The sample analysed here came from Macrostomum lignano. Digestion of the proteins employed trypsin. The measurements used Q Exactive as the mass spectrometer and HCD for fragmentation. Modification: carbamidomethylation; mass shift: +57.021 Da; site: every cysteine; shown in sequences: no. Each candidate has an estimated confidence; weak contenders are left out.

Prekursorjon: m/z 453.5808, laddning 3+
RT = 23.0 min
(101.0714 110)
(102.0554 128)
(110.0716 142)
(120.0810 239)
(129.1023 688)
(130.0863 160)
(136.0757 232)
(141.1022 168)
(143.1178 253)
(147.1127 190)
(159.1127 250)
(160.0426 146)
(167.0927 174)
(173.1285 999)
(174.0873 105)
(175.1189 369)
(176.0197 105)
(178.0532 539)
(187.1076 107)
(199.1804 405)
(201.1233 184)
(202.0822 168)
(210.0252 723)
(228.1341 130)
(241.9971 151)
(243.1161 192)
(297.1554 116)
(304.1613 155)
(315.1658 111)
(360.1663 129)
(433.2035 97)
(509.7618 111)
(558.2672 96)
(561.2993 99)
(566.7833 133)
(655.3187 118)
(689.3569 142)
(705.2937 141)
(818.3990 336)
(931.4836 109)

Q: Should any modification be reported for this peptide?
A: No modifications to list.

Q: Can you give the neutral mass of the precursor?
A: It is 1357.721 Da, since (m/z − 1.00728) × 3 gives that value.

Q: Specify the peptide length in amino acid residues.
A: The peptide has 11 residues.

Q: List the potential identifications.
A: {"ILNSIEQKEER": "99%"}

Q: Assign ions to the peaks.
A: 175.1189 y1, 304.1613 y2, 433.2035 y3, 561.2993 y4, 689.3569 y5, 818.3990 y6, 931.4836 y7, 509.7618 y8^2+, 566.7833 y9^2+, 558.2672 y9-NH3^2+, 199.1804 a2, 297.1554 internal LNS-H2O, 315.1658 internal LNS, 101.0714 Imm-Q, 102.0554 Imm-E